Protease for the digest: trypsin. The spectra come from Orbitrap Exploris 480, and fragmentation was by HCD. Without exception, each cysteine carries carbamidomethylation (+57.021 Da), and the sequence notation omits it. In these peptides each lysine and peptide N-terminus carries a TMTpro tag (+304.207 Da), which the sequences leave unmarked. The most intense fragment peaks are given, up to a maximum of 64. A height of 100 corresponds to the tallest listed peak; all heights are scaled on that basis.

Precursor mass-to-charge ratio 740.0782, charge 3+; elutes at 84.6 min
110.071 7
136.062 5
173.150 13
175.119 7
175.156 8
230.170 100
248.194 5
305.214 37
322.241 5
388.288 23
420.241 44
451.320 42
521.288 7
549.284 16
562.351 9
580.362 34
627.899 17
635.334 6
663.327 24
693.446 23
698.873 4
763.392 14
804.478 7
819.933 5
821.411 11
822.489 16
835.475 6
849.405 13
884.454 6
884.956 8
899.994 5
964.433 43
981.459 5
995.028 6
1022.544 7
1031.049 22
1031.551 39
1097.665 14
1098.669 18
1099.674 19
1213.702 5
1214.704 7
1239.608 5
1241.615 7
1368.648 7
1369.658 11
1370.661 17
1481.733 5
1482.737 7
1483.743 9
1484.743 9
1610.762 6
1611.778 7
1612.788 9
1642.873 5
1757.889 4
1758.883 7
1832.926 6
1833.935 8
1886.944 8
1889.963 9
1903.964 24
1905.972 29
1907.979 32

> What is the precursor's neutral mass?
2217.213 Da, the result of (m/z minus 1.00728) times 3.

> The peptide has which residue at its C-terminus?
Lysine, K.

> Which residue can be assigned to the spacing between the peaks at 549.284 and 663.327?
The residue mass of asparagine (N) is 114.043, which matches the gap of 114.043.

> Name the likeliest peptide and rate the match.
DENWDKEIEK
P(correct): 99%

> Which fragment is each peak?
305.214  tag ion
420.241  b1
451.320  y1
521.288  a2
549.284  b2
562.351  y2-H2O
580.362  y2
627.899  y5^2
635.334  a3
663.327  b3
693.446  y3
698.873  b6^2
763.392  b7^2
804.478  y4-H2O
819.933  b8^2
821.411  a4
822.489  y4
835.475  y8^2
849.405  b4
884.454  b9^2
884.956  b9^2+i
899.994  y9^2
964.433  b5

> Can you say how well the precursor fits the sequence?
Error +1.3 ppm vs. calculated m/z 740.0772.

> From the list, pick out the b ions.
b1, b2, b3, b4, b5, b6, b7, b8 and b9.

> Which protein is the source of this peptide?
Synapse-associated protein 1 (SYAP1, Q96A49), residues 337 to 346.